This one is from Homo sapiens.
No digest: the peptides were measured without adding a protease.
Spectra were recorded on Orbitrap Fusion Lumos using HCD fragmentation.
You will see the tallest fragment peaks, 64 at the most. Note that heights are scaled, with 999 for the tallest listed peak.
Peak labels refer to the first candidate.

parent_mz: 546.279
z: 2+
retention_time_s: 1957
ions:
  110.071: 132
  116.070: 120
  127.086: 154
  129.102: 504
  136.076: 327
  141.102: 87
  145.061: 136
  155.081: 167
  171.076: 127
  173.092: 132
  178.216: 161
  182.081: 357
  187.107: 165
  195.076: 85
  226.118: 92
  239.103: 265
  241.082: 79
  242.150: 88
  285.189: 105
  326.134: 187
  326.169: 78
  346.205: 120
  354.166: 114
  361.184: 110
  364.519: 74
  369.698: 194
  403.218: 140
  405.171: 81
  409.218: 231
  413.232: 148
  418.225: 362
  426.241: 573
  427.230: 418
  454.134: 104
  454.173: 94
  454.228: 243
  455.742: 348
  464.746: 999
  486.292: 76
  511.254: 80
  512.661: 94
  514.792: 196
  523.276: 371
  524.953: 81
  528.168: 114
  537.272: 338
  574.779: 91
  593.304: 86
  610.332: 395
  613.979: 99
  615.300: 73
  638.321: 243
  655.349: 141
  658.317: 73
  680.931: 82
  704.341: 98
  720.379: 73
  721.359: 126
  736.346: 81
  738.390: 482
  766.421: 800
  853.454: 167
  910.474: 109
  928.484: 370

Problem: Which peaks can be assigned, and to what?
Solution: 136.076 (immonium Y); 145.061 (int SG); 182.081 (y1+); 239.103 (y2+); 241.082 (b2+); 242.150 (int IQ); 326.134 (y3+); 326.169 (a3+); 354.166 (b3+); 361.184 (y6-NH3++); 369.698 (y6++); 418.225 (b7-H2O++); 426.241 (y7++); 427.230 (b7++); 454.228 (y4+); 455.742 (b8++); 537.272 (precursor-H2O++); 593.304 (y5-NH3+); 610.332 (y5+); 638.321 (b5+); 720.379 (y6-H2O+); 721.359 (y6-NH3+); 738.390 (y6+); 766.421 (b6+); 853.454 (b7+); 910.474 (b8+)

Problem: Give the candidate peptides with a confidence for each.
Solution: {"[-17.0265]-QEIQRKSGY": "very high, 99%"}